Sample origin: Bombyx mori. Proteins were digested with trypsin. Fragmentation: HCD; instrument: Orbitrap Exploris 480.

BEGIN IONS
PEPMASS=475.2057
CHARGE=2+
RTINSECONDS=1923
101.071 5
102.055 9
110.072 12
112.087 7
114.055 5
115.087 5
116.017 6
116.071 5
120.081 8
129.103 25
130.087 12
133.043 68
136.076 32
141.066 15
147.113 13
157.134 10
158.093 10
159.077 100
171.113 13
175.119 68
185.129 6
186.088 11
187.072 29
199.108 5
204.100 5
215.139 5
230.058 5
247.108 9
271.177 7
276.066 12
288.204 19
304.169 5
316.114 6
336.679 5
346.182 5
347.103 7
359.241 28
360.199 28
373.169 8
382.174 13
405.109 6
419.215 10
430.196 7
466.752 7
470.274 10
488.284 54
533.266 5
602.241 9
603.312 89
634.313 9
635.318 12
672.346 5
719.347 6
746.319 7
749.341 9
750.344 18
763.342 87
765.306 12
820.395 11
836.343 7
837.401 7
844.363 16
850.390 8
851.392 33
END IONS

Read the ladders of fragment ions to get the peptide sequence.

With m/z 475.2057 and charge 2+, the precursor has a neutral mass of 948.397 Da.

y ladder from the C-terminus, baseline water + proton = 19.018:
y1 175.119: +156.101 = R
y2 288.204: +113.085 = L/I
y3 359.241: +71.037 = A
y4 488.284: +129.043 = E
y5 603.312: +115.028 = D
y6 763.342: +160.030 = C(+57.02)
Remainder from the last y ion to MH+: 186.06 = maybe W, or A + D, or E + G; order not shown

b ladder, read from the N-terminal end, beginning with a proton (1.007):
b ion 187.072: +186.065 = maybe W, or A + D, or E + G; order not shown
b ion 347.103: +160.031 = C(+57.02)

Together the steps give (186.065 Da)C[Carbamidomethyl]DEALR, with each open stretch written as its mass. I and L are not distinguished.

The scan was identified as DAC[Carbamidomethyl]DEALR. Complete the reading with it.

186.065: DA, 186.064 by calculation
The peptide's calculated mass is 948.397 Da.

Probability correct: 99%
Interpreted peaks: 102.055: E immonium; 112.087: R-NH3 immonium; 133.043: C(cam) immonium; 157.134: internal AL-CO; 158.093: y1-NH3; 159.077: a2; 175.119: y1; 185.129: internal AL; 187.072: b2; 271.177: y2-NH3; 276.066: internal C[Carbamidomethyl]D; 288.204: y2; 316.114: internal DEA; 347.103: b3; 359.241: y3; 373.169: y6-H2O^2+; 382.174: y6^2+; 405.109: internal C[Carbamidomethyl]DE; 470.274: y4-H2O; 488.284: y4; 603.312: y5; 746.319: y6-NH3; 763.342: y6